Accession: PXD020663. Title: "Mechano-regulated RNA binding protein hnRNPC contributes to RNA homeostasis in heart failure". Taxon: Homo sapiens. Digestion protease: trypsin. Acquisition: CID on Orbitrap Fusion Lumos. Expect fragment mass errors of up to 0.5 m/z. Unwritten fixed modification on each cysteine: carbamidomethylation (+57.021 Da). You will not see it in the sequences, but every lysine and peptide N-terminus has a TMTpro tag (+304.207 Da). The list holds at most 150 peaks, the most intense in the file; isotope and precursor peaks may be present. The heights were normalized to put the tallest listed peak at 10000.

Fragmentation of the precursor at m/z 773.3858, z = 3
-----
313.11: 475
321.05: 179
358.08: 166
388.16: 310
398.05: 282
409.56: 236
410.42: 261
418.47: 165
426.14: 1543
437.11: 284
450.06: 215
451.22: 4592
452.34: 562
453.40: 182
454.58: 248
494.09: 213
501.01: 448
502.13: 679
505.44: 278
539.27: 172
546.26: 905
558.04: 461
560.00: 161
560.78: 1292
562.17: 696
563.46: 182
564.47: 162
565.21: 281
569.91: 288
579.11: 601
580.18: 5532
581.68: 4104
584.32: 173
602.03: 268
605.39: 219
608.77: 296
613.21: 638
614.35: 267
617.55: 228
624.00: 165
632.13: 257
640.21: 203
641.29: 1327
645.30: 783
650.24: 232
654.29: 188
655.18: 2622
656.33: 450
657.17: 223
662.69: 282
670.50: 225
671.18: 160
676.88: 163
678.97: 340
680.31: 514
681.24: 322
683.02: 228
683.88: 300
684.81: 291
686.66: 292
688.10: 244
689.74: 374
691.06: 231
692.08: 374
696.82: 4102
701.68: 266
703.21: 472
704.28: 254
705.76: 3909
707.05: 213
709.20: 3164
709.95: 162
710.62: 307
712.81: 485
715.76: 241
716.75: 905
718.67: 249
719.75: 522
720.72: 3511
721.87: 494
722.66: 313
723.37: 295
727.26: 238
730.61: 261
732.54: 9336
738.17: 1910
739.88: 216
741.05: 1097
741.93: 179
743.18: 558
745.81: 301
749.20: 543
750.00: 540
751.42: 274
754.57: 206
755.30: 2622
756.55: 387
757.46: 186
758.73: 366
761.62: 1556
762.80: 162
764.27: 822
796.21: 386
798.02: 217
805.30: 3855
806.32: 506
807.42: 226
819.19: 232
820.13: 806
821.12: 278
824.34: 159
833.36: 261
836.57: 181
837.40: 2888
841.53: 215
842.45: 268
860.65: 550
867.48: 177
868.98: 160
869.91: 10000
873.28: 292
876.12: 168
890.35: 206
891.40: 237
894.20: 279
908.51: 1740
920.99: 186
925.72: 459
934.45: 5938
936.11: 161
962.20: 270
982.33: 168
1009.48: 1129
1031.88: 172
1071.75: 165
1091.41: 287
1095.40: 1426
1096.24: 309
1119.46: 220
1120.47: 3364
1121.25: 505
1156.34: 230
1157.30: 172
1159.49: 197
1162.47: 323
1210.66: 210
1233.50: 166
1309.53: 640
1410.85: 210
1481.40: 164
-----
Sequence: HEDFEEAFTAQEEK
Probability: 99%
Runners-up: none in contention
Precursor mass error: -0.2 ppm
Share of listed intensity explained: 55%
Bond coverage: 9 of 13
Organism: Homo sapiens
Observed mass: 2317.136 Da
Residues the ladder does not order: H1-F4
Ion assignments:
b12++: 869.91
b10-H2O++: 732.54
b13++: 934.45
y2+: 580.18
y1+: 451.22
b7++: 581.68
b9-H2O++: 696.82
b9++: 705.76
b11++: 805.30
y3+: 709.20
y4+: 837.40
b8++: 655.18
y5+: 908.51
y6+: 1009.48
b10++: 741.05
b6++: 546.26
b8+: 1309.53
y1+ M+1: 452.34
b7+: 1162.47
b6+: 1091.41
b4+: 833.36